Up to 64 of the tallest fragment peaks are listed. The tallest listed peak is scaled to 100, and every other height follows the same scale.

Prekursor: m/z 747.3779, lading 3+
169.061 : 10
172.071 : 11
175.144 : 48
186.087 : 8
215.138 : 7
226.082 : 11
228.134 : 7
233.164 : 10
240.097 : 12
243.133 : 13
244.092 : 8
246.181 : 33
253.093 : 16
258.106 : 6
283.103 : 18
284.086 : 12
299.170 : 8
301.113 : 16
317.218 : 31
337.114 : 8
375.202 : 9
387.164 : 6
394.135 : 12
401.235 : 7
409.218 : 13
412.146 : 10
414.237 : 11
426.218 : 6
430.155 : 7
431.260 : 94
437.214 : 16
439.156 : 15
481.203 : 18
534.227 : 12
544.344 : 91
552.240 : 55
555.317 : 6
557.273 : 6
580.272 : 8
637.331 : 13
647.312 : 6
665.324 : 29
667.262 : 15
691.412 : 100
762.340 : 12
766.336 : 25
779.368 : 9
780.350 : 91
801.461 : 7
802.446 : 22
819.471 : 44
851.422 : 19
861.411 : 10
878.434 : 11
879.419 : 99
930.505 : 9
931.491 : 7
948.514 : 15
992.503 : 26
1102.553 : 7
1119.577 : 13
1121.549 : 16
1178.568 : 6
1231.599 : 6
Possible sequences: none found
Measured neutral mass: 2239.112 Da

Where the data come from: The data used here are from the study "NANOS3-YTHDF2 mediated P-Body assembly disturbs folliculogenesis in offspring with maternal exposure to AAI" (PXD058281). Sampled organism(s): Mus musculus. Recorded for this sample: extract: DDX6 immunoprecipitation. Proteolysis was carried out with trypsin. Note that the data were acquired on Q Exactive HF with HCD fragmentation.